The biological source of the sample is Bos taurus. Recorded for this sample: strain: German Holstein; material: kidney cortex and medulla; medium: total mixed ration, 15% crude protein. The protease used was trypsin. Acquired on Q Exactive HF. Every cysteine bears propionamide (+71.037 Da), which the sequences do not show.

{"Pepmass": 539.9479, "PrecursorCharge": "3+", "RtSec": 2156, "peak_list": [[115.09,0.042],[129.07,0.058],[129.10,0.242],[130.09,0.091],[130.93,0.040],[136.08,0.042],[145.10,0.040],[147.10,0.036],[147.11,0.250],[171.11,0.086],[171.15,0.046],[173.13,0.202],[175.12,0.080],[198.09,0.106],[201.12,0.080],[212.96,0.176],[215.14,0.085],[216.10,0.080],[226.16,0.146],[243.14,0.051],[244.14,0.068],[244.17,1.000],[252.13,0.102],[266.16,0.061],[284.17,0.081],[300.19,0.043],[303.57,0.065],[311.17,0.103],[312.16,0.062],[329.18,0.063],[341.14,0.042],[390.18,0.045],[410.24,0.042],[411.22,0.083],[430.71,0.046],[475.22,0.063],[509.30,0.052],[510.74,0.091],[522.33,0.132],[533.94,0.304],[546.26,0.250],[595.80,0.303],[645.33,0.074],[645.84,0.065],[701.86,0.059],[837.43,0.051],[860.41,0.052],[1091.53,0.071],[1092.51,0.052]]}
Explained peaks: y1 +K = 147.11, y8++ = 475.22, y9++ +A = 510.74, y10 +A = 1091.53, y10++ = 546.26, y11++ +V = 595.80, y12++ +V = 645.33, b2 +QS = 216.10, b3 +I = 329.18, y1-H2O = 129.10, y1-NH3 = 130.09, b2-H2O = 198.09, b3-H2O = 311.17, b3-NH3 = 312.16, b4-H2O = 410.24, b4-NH3 = 411.22, b5-H2O = 509.30, p-H2O+++ = 533.94, internal SIV = 300.19
Peptide candidates: {"QSIVVAASSRPEMDK": "99%"}
Modifications: none
Monoisotopic mass: 1616.8192 Da
Precursor mass error: +1.6 ppm
Explained intensity: 43%
Protein: FERM, ARHGEF and pleckstrin domain-containing protein 1 (FARP1, A0ABI0P3S2)
Residues: 852-866
Residues the ladder does not order: Q1-S2, S8-D14